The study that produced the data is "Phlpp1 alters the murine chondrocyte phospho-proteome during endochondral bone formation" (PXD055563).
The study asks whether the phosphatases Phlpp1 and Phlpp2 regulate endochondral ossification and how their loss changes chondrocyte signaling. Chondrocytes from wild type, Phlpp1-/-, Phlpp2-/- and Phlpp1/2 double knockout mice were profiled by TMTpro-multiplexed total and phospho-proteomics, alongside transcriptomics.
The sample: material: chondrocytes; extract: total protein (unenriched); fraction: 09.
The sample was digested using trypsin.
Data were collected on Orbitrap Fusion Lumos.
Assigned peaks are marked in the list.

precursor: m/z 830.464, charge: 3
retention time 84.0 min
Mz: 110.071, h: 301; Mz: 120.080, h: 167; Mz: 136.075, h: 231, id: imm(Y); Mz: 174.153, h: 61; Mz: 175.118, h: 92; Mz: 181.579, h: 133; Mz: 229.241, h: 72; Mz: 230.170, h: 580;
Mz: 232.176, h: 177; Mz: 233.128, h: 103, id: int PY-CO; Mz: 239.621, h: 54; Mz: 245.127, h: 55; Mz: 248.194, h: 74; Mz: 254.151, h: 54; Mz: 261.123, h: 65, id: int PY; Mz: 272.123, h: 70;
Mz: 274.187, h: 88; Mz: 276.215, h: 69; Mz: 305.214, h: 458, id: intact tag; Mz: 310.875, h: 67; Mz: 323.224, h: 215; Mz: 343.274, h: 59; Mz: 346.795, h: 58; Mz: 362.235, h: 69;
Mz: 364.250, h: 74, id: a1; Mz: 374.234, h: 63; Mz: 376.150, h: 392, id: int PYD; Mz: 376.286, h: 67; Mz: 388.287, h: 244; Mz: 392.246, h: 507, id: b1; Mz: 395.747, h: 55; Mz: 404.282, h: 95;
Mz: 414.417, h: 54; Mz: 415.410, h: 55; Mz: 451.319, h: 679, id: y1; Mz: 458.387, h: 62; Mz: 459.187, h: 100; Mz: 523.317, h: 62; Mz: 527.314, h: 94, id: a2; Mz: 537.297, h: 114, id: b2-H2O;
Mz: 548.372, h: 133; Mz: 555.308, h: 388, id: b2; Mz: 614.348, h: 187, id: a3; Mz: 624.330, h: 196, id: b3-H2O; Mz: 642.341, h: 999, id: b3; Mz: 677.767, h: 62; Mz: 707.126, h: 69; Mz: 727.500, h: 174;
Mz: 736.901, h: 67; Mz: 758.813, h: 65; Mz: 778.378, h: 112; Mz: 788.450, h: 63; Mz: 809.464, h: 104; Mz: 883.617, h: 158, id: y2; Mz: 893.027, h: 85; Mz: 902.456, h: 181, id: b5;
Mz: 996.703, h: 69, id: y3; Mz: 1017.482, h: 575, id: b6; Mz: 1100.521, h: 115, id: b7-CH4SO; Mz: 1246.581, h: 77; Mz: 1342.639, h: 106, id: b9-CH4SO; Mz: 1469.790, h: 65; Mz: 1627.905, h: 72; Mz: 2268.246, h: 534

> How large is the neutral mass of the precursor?
2488.370 Da, the result of (m/z minus 1.00728) times 3.

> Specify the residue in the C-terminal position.
K = lysine.

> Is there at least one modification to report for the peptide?
Yes, it is modified: a TMTpro tag on the N-terminus, oxidation on M7, a TMTpro tag on K12 and a TMTpro tag on K13.

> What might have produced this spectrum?
(tmtpro)-SYSPYDM(ox)LESIK(tmtpro)K(tmtpro) - high, 99%

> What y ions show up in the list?
y1, y2 and y3.

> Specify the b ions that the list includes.
b1, b2, b3, b5 and b6.

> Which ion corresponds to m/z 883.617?
mz=883.617; ion=y2; description=the last 2 residues (KK), charge 1+